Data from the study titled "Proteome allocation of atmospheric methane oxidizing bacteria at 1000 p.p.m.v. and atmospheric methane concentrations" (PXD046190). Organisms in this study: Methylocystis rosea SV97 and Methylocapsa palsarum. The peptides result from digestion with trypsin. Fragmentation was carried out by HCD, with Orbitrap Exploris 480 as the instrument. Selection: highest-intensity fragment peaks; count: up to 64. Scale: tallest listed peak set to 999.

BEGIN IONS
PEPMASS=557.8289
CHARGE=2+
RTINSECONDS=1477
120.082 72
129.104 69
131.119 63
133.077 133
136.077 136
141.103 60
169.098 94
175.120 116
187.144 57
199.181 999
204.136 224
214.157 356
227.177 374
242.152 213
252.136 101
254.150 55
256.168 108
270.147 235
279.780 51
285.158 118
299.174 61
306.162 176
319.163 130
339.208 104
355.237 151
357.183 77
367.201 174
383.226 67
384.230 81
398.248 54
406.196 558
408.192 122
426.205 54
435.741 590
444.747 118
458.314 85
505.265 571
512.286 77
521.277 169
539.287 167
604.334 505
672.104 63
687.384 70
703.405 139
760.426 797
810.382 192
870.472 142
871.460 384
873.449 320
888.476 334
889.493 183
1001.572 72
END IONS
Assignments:
204.136: y1 +K(cam)
319.163: y2 +D
406.196: y3 +S
505.265: y4 +V
604.334: y5 +V
703.405: y6 +V
760.426: y7 +G
444.747: y8 2+ +Q
1001.572: y9 +L
227.177: b2 +IL
355.237: b3 +Q
870.472: y8-H2O
871.460: y8-NH3
435.741: y8-H2O 2+
199.181: a2
214.157: internal LQ-CO
242.152: internal LQ
256.168: internal GVV
285.158: internal QGV
299.174: internal LQG
384.230: internal QGVV
Putative peptide: ILQGVVVSDK(cam)
Match confidence: about even
Lower-ranked matches: ILQGVVVSD(cam)K - less likely